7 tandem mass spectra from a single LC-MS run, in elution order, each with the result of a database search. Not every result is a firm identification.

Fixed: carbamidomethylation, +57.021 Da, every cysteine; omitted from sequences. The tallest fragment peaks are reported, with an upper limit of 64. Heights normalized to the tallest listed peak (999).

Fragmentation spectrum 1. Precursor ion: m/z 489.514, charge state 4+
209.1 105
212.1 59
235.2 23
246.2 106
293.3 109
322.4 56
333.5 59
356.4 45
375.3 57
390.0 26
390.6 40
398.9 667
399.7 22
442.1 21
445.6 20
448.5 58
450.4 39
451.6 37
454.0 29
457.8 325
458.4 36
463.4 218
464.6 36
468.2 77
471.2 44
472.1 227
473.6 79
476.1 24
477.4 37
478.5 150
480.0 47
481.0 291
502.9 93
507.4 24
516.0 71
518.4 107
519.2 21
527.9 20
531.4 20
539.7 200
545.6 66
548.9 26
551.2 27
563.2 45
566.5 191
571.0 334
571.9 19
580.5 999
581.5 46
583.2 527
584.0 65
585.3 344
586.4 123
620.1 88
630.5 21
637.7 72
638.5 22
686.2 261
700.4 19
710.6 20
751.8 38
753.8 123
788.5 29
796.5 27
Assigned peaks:
* 246.2 = y2+ +AR
* 375.3 = y3+ +E
* 585.3 = y5+ +PI
* 293.3 = y5++
* 796.5 = y7+ +PN
* 398.9 = y7++
* 753.8 = y14++
* 583.2 = y16+++ +LQ
* 209.1 = b2+ +AH
* 450.4 = b4+ +LQ
* 788.5 = b8+
* 463.4 = b9++ +H
* 580.5 = b11++ +PH
* 686.2 = b13++ +PN
* 457.8 = b13+++
* 571.0 = b16+++ +PIE
* 502.9 = b10-H2O++ or y14+++
* 620.1 = y11++ or b12-H2O++
* 586.4 = y5+ M+1
Call: AHLQGPLAHPHPNPIEAR (almost certain)
Cleavages seen: 8 of 17
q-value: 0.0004

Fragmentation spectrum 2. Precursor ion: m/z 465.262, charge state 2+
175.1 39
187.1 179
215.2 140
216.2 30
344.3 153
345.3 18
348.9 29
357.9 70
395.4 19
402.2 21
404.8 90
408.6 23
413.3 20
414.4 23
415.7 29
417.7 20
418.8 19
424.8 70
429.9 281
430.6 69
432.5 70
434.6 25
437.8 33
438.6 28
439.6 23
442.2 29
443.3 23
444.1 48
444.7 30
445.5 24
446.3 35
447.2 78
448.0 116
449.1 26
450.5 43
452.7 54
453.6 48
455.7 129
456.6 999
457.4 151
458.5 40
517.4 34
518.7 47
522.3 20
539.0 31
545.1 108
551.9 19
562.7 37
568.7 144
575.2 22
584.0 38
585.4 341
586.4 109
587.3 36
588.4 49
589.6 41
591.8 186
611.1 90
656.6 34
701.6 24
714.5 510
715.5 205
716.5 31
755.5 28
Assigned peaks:
* 175.1 = y1+ +R
* 714.5 = y6+
* 344.3 = b3+ +NTQ
* 585.4 = b5+ +IQ
* 755.5 = b7+ +LG
* 215.2 = y2-NH3+
* 456.6 = precursor-H2O++
* 715.5 = y6+ M+1
Call: NTQIQLGR (about even)

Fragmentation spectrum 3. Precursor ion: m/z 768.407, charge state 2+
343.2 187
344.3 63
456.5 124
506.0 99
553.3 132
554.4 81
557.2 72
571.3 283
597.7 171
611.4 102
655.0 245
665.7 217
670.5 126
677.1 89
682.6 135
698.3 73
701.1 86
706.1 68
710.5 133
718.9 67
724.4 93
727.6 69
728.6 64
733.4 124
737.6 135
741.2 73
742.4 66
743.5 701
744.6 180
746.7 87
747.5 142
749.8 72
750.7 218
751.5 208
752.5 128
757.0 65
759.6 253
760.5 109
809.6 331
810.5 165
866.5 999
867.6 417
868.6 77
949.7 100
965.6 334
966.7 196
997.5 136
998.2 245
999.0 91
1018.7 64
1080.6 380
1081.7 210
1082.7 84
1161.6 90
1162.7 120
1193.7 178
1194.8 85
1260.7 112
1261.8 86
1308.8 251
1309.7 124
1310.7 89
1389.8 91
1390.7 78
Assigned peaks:
* 611.4 = y5+
* 809.6 = y7+ +PT
* 866.5 = y8+ +G
* 965.6 = y9+ +V
* 1080.6 = y10+ +D
* 1193.7 = y11+ +I
* 1308.8 = y12+ +D
* 655.0 = y12++
* 718.9 = y13++ +Q
* 343.2 = b3+ +VQD
* 571.3 = b5+ +ID
* 670.5 = b6+ +V
* 727.6 = b7+ +G
* 1161.6 = b11+
* 1260.7 = b12+ +V
* 1389.8 = b13+ +E
* 553.3 = b5-H2O+
* 759.6 = precursor-H2O++
* 810.5 = y7+ M+1
* 867.6 = y8+ M+1
* 966.7 = y9+ M+1
* 1081.7 = y10+ M+1
* 1194.8 = y11+ M+1
* 1261.8 = b12+ M+1
* 1309.7 = y12+ M+1
* 1390.7 = b13+ M+1
Call: VQDIDVGPTHVVEK (almost certain)
Cleavages seen: 11 of 13
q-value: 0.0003

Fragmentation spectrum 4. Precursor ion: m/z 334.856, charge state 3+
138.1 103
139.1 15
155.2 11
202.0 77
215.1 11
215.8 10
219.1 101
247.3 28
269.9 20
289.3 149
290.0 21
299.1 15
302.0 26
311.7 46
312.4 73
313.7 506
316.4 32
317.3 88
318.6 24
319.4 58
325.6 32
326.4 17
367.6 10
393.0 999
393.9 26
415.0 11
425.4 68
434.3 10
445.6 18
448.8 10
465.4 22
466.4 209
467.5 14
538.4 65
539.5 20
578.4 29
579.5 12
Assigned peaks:
* 312.4 = y2+ +HR
* 425.4 = y3+ +L
* 538.4 = y4+ +L
* 269.9 = y4++
* 319.4 = y5++ +V
* 393.0 = y6++ +F
* 466.4 = y7++ +M[Oxidation]
* 219.1 = b2+ +AM[Oxidation]
* 465.4 = b4+ +FV
* 578.4 = b5+ +L
* 539.5 = y4+ M+1
* 579.5 = b5+ M+1
Call: AM[Oxidation]FVLLHR (almost certain)
Cleavages seen: 6 of 7
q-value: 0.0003

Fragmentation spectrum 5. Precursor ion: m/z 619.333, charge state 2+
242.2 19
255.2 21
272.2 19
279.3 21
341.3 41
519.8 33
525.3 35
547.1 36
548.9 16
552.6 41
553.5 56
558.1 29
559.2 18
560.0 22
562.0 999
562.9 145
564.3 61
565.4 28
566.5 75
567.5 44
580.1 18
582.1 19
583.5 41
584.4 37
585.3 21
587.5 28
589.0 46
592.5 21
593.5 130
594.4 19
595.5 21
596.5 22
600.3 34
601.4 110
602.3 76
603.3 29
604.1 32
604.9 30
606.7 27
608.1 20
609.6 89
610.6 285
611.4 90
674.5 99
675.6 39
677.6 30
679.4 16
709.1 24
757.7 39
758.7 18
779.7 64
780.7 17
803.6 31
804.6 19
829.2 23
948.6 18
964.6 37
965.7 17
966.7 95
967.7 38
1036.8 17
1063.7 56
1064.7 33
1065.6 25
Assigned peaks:
* 674.5 = y6+
* 803.6 = y7+ +E
* 966.7 = y8+ +Y
* 562.0 = y9++ +R
* 272.2 = b2+ +DR
* 564.3 = b4+ +YE
* 964.6 = b8+
* 1063.7 = b9+ +V
* 948.6 = y8-H2O+
* 255.2 = b2-NH3+
* 610.6 = precursor-H2O++
* 565.4 = b4+ M+1
* 675.6 = y6+ M+1
* 804.6 = y7+ M+1
* 965.7 = b8+ M+1
* 967.7 = y8+ M+1
* 1064.7 = b9+ M+1
Call: DRYEISSLVR (highly likely)
Cleavages seen: 6 of 9
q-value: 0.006

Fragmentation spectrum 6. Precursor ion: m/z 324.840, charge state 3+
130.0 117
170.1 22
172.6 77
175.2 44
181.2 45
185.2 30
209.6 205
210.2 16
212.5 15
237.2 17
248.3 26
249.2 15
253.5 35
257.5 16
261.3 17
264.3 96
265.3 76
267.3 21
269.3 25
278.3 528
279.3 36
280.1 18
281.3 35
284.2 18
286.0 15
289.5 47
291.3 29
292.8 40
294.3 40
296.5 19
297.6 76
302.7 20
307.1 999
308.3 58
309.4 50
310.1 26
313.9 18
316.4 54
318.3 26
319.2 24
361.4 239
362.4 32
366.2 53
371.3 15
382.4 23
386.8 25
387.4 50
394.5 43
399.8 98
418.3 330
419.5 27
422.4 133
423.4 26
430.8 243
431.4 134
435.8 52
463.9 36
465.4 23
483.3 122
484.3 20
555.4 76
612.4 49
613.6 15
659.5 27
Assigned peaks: -
Call: unassigned

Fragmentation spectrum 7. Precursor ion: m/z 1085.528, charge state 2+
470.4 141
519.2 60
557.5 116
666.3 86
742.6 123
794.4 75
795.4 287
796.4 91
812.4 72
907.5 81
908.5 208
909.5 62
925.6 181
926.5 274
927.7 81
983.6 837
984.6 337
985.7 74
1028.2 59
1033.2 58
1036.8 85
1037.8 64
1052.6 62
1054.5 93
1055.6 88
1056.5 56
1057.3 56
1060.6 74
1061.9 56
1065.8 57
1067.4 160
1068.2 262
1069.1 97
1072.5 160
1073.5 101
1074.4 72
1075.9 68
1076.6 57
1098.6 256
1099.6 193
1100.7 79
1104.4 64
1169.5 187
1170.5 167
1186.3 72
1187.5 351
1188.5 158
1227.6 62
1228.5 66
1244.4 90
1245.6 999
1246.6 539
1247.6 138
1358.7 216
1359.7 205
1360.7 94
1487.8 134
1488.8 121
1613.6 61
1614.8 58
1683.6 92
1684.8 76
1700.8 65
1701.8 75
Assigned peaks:
* 470.4 = y4+
* 557.5 = y5+ +S
* 742.6 = y7+ +GQ
* 926.5 = y9+ +PS
* 983.6 = y10+ +G
* 1098.6 = y11+ +D
* 1245.6 = y12+ +F
* 1358.7 = y13+ +I
* 1487.8 = y14+ +E
* 812.4 = b6+
* 925.6 = b7+ +I
* 1072.5 = b8+ +F
* 1187.5 = b9+ +D
* 1244.4 = b10+ +G
* 1613.6 = b14+
* 1700.8 = b15+ +S
* 1228.5 = y12-NH3+
* 519.2 = b4-NH3+
* 666.3 = b5-NH3+
* 794.4 = b6-H2O+
* 795.4 = b6-NH3+
* 907.5 = b7-H2O+
* 1054.5 = b8-H2O+
* 1169.5 = b9-H2O+
* 1683.6 = b15-NH3+
* 908.5 = b7-NH3+ or y9-H2O+
* 1076.6 = precursor-H2O++
* 796.4 = b6-NH3+ M+1
* 927.7 = y9+ M+1
* 984.6 = y10+ M+1
* 1073.5 = b8+ M+1
* 1099.6 = y11+ M+1
* 1188.5 = b9+ M+1
* 1246.6 = y12+ M+1
* 1359.7 = y13+ M+1
* 1488.8 = y14+ M+1
* 1684.8 = b15-NH3+ M+1
* 1701.8 = b15+ M+1
Call: QYDEFEIFDGPSGQSPLLK (highly likely)
Cleavages seen: 9 of 18
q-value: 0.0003

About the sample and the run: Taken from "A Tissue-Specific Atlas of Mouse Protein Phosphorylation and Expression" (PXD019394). Organism of origin: Mus musculus. Recorded for this sample: run type: fraction series; material: brain; extract: whole proteome, in-gel tryptic digest; fraction: 1. Protease used: trypsin. The instrument was LTQ Orbitrap, and the fragmentation method was CID. Expect fragment mass errors of up to 0.5 m/z.